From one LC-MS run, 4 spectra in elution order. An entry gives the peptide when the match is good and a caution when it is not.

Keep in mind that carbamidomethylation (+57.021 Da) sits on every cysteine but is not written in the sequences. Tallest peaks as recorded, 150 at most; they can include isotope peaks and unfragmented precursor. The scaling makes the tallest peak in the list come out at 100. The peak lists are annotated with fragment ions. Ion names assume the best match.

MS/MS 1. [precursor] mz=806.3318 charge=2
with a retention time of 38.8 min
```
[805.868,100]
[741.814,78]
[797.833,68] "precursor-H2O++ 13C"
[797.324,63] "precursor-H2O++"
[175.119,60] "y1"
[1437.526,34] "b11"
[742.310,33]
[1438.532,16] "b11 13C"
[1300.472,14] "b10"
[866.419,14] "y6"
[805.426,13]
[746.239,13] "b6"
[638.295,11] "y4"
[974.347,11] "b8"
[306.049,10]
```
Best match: EFATCDVEYYHR, carrying a sodium ion in place of a proton (+21.982 Da) at an undetermined site, 0.40

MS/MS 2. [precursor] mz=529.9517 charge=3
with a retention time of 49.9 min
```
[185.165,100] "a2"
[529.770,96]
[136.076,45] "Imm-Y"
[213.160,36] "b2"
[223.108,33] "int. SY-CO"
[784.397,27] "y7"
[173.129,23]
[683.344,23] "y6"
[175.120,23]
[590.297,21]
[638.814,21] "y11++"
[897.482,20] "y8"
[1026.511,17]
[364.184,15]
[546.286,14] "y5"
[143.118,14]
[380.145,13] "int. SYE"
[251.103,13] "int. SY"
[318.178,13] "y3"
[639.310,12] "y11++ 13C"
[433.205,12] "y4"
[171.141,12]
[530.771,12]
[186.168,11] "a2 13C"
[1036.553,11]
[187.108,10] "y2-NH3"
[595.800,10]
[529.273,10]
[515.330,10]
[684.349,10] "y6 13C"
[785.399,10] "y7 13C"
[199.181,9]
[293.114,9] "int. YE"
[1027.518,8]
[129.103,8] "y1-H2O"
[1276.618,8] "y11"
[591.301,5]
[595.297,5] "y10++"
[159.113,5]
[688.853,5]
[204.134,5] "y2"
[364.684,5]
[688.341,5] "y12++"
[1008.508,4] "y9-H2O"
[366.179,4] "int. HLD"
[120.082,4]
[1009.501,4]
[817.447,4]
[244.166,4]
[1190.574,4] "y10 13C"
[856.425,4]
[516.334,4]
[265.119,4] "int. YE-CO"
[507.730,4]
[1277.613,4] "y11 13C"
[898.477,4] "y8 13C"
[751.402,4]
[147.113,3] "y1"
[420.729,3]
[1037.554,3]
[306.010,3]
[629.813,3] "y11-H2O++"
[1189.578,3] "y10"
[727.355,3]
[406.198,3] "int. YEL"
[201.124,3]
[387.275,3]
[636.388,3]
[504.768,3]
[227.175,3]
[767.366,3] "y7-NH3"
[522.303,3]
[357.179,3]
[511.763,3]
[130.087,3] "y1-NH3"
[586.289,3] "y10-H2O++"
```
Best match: LVVSYELTHLDNGK, 0.99
Modifications: none
Chemical formula: C71H114N18O23
Monoisotopic mass: 1586.8304 Da
Mass error: +1.8 ppm
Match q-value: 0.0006
Residues the ladder does not order: L1-V2, Y5-E6

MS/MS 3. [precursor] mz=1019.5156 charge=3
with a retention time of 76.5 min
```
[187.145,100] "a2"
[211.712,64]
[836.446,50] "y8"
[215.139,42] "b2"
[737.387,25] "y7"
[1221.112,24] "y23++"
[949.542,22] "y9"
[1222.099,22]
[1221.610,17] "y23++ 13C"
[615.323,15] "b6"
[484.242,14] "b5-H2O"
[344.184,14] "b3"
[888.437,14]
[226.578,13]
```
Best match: TLESAIANAENNHDLDVDALIVAEAYVGK as its M+1 isotope, 0.60

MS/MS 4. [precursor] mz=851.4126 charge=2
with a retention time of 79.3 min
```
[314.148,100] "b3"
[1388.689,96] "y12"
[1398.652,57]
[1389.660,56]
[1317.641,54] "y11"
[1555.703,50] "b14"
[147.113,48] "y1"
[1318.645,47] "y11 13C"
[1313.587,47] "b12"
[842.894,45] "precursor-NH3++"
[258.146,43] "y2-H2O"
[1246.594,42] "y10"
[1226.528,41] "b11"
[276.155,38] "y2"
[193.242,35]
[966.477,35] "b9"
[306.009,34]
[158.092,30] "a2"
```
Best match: NAQAALDFIMESIEK and a sodium ion in place of a proton (+21.982 Da), position not fixed by the fragments, 0.90

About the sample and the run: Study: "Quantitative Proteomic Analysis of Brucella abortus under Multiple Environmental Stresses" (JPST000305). Organism(s): Brucella abortus. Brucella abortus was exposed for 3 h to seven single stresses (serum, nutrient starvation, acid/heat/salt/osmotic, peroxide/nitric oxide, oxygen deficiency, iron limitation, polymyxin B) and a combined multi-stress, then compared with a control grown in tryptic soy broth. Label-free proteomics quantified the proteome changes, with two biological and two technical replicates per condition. Recorded for this sample: strain: 104-M; material: cells. Protein digestion was performed with trypsin. Mass spectrometer: Q Exactive.